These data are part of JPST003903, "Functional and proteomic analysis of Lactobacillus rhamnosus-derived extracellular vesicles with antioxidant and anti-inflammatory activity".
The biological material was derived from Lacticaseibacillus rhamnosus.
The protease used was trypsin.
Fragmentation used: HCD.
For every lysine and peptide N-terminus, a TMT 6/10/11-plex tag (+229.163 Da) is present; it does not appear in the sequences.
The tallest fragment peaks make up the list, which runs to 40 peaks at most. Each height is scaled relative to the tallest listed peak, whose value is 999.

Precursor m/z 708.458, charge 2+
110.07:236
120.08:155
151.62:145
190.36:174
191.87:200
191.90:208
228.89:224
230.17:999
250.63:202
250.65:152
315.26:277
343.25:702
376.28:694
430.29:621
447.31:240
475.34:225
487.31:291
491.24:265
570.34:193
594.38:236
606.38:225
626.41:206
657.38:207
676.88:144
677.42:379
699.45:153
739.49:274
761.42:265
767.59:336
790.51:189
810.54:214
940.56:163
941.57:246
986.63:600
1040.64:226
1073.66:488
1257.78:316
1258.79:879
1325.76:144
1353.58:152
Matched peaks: [(376.28, "y1 +K"), (475.34, "y2 +V"), (606.38, "y3 +M"), (677.42, "y4 +A"), (790.51, "y5 +L"), (986.63, "y7 +PV"), (1073.66, "y8 +S"), (343.25, "b1 +L"), (430.29, "b2 +S"), (626.41, "b4 +PV"), (739.49, "b5 +L"), (810.54, "b6 +A"), (941.57, "b7 +M"), (1040.64, "b8 +V"), (315.26, "a1"), (699.45, "parent-H2O^2"), (230.17, "cleaved tag")]
Interpretation: LSPVLAMVK
Estimated confidence: 99%
Alternative assignments: none found
Modifications: only the fixed ones; Formula: C60[13C]8H120N12[15N]2O15S; Monoisotopic mass: 1414.8987 Da; Explained intensity: 55%; Cleavages seen: 7 of 8; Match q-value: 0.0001; Observed mass: 1414.901 Da; Stretches of unproven order: P3-V4